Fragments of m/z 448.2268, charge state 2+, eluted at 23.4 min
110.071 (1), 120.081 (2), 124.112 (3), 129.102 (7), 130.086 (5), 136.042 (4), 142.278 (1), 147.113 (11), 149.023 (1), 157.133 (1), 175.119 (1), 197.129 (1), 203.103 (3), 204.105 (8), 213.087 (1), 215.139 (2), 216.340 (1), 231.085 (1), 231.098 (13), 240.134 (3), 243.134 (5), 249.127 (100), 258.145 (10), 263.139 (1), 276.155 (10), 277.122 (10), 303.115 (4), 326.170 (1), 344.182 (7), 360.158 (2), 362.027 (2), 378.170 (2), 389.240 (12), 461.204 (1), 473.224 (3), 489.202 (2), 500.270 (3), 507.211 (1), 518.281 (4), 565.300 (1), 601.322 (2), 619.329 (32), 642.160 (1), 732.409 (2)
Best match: M(+31.99)LTELEK
How sure: fairly confident
Lower-ranked matches: none in contention
Formula: C37H66N8O15S
Calculated monoisotopic mass: 894.4368 Da
Share of listed intensity explained: 88%
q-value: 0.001
Protein's organism: Homo sapiens
Fragment ions: 129.10 y1-H2O, 130.09 y1-NH3, 136.04 a1, 147.11 y1, 197.13 int LT-H2O, 203.10 int TE-CO, 213.09 int TE-H2O, 215.14 int LT, 231.10 int TE, 243.13 int EL, 249.13 a2, 258.15 y2-H2O, 276.16 y2, 277.12 b2, 326.17 int LTE-H2O, 344.18 int LTE, 360.16 b3-H2O, 378.17 b3, 389.24 y3, 473.22 int TELE, 489.20 b4-H2O, 500.27 y4-H2O, 507.21 b4, 518.28 y4, 601.32 y5-H2O, 619.33 y5, 732.41 y6

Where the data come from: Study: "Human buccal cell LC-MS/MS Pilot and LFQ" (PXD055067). Sample origin: Homo sapiens. Cleavage enzyme: trypsin. Fragmentation: HCD; instrument: Q Exactive HF-X.